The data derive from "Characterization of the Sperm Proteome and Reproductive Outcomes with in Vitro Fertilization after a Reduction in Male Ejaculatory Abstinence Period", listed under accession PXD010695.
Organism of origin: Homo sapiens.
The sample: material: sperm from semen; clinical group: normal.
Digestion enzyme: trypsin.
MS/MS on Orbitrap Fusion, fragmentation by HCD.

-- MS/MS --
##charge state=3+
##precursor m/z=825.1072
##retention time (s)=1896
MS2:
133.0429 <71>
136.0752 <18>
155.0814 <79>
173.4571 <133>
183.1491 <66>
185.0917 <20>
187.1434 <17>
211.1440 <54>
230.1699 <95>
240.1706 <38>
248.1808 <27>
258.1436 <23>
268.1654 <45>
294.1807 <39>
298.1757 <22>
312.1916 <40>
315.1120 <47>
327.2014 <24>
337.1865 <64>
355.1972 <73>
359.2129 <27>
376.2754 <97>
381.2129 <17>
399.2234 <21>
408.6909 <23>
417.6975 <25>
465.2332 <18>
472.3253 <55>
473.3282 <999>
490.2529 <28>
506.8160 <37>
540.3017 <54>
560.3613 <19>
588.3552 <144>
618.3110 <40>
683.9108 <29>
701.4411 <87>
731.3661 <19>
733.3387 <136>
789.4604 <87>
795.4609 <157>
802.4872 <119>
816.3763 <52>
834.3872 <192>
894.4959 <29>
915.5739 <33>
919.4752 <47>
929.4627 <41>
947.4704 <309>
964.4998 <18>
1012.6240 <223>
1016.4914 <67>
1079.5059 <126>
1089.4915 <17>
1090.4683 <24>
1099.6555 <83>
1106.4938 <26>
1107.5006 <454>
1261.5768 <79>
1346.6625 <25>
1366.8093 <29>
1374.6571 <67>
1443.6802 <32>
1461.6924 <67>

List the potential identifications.
(tmt)-EMQDTLC(cam)PGLSPLTLDPK(tmt)
Est. probability: 99%
Close rivals: none in contention

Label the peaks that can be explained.
| m/z | ion |
|---|---|
| 133.0429 | Imm-C(cam) |
| 155.0814 | int(PG) |
| 183.1491 | int(PL-28) |
| 185.0917 | int(SP) |
| 211.1440 | int(PL) |
| 230.1699 | intact tag |
| 258.1436 | int(GLS) |
| 268.1654 | int(PGL) |
| 294.1807 | int(PLT-18) |
| 298.1757 | int(LSP) |
| 312.1916 | int(PLT) |
| 315.1120 | int(C(cam)PG) |
| 355.1972 | int(PGLS) |
| 359.2129 | b1 |
| 376.2754 | y1 |
| 399.2234 | int(SPLT) |
| 473.3282 | y2 |
| 490.2529 | b2 |
| 506.8160 | y7(2+) |
| 540.3017 | int(PLTLD) |
| 588.3552 | y3 |
| 618.3110 | b3 |
| 683.9108 | y11(2+) |
| 701.4411 | y4 |
| 733.3387 | b4 |
| 802.4872 | y5 |
| 816.3763 | b5-18 |
| 834.3872 | b5 |
| 915.5739 | y6 |
| 919.4752 | a6 |
| 929.4627 | b6-18 |
| 947.4704 | b6 |
| 1012.6240 | y7 |
| 1079.5059 | a7 |
| 1089.4915 | b7-18 |
| 1090.4683 | b7-17 |
| 1099.6555 | y8 |
| 1107.5006 | b7 |
| 1261.5768 | b9 |
| 1346.6625 | a10 |
| 1366.8093 | y11 |
| 1374.6571 | b10 |
| 1443.6802 | b11-18 |
| 1461.6924 | b11 |

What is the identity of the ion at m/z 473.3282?
The peak at m/z 473.3282 is y2: the last 2 residues (PK), charge 1+.